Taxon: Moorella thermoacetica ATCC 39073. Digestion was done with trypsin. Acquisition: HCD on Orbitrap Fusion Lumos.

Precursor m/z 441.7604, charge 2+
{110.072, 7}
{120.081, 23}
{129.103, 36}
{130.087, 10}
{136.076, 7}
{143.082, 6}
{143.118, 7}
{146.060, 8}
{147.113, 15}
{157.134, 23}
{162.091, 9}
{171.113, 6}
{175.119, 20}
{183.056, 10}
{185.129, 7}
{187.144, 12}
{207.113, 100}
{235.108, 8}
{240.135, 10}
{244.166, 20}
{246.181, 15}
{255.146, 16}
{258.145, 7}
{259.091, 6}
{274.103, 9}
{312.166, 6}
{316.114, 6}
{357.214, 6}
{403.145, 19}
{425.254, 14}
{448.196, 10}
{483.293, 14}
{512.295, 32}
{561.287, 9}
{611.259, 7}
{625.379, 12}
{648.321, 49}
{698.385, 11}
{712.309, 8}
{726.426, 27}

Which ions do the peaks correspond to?
y1-H2O (129.103), y1-NH3 (130.087), y1 (147.113), a2 (157.134), b2 (185.129), y2 (244.166), y5 (483.293), y7 (698.385)

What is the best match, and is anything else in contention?
  ALNTPAAPK | probable

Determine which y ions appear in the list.
y1, y2, y5 and y7.

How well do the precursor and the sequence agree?
The calculated m/z comes out at 441.7558, for an error of +10.4 ppm.

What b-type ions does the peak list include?
b2.